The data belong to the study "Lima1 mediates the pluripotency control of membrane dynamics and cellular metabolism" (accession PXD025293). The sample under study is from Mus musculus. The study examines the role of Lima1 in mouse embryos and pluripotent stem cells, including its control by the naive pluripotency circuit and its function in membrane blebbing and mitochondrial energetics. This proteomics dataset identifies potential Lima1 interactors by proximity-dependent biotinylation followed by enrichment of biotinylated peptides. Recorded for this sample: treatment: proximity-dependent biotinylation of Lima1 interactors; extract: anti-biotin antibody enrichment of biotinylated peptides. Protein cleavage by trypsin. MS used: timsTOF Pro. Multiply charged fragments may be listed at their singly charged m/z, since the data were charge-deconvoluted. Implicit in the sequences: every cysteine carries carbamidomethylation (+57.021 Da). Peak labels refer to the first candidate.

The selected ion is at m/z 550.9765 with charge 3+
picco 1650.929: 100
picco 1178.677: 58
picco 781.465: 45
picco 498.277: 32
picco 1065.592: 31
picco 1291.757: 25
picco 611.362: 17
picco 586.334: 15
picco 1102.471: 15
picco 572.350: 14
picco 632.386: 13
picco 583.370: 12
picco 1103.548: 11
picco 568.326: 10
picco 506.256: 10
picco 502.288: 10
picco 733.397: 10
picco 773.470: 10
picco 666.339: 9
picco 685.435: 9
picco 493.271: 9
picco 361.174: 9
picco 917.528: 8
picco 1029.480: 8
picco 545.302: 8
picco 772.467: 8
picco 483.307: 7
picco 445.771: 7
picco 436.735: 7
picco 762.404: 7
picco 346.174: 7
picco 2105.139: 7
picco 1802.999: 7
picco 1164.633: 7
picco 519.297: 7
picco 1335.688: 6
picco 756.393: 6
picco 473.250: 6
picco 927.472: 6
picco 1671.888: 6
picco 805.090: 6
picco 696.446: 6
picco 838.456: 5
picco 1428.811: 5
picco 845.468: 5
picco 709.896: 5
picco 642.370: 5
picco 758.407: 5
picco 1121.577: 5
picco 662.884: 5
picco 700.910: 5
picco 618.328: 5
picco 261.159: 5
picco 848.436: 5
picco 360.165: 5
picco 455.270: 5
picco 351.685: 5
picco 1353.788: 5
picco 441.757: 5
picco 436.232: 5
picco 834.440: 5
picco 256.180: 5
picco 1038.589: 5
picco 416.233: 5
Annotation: 360.17 y3 +HGF, 473.25 y4 +I, 586.33 y5 +L, 733.40 y6 +F, 927.47 y8 +GH, 256.18 b2 +RV, 498.28 b4 +QN, 611.36 b5 +L, 781.47 b7 +LG, 1065.59 b9 +HF, 1178.68 b10 +L, 1291.76 b11 +I, 1428.81 b12 +H, 583.37 a5, 545.30 precursor-NH3+++
Candidates:
1. RVQNLLGHFLIHGF (99%)
PTMs: none
Molecular formula: C78H119N23O17
Monoisotopic mass: 1649.9154 Da
Error: -4.7 ppm
Share of listed intensity explained: 39%
Cleavages seen: 10 of 13
Organism: Mus musculus
Observed mass: 1649.908 Da
Residues the ladder does not order: R1-V2, Q3-N4, G13-F14